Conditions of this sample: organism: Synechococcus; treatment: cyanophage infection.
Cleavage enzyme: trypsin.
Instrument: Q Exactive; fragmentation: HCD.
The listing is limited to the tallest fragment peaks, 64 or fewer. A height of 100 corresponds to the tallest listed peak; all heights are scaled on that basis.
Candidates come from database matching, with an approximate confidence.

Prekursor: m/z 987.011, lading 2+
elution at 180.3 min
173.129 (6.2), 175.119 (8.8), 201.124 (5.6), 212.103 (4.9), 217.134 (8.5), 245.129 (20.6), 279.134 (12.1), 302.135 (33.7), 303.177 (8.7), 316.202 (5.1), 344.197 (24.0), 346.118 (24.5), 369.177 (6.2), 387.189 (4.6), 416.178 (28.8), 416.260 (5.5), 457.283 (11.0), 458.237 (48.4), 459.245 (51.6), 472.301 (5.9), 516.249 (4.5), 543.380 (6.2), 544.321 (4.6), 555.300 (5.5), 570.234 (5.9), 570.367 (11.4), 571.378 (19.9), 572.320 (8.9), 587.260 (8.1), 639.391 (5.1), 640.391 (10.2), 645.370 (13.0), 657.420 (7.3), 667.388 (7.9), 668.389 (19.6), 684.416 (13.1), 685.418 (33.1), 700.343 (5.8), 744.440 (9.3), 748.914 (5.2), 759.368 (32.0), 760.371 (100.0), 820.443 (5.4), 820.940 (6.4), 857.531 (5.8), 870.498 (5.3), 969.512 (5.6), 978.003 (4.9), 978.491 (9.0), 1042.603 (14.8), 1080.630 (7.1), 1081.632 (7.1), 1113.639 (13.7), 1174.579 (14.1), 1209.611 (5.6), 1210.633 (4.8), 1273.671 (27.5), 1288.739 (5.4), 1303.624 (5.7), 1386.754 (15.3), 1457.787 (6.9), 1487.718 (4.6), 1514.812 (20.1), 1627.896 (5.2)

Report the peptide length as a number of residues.
It has 19 residues.

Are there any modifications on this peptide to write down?
Yes, it carries carbamidomethylation on C1 and carbamidomethylation on C8.

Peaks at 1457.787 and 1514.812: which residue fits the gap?
The gap comes to 57.025. The residue that fits is glycine (G), residue mass 57.021.

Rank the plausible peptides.
C(+57.02)GQLGALC(+57.02)AGQIVTQLGAR
Estimated probability: 0.99

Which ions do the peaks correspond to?
175.119 [y1], 303.177 [y3], 346.118 [b3], 416.260 [y4], 544.321 [y5], 570.234 [b6-NH3], 587.260 [b6], 645.370 [y6], 700.343 [b7], 744.440 [y7], 978.003 [parent-H2O(2+)], 978.491 [parent-NH3(2+)], 1042.603 [y10], 1113.639 [y11], 1273.671 [y12], 1386.754 [y13], 1457.787 [y14], 1514.812 [y15], 1627.896 [y16]

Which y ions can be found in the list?
y1, y3, y4, y5, y6, y7, y10, y11, y12, y13, y14, y15 and y16.

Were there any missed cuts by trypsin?
No site was missed.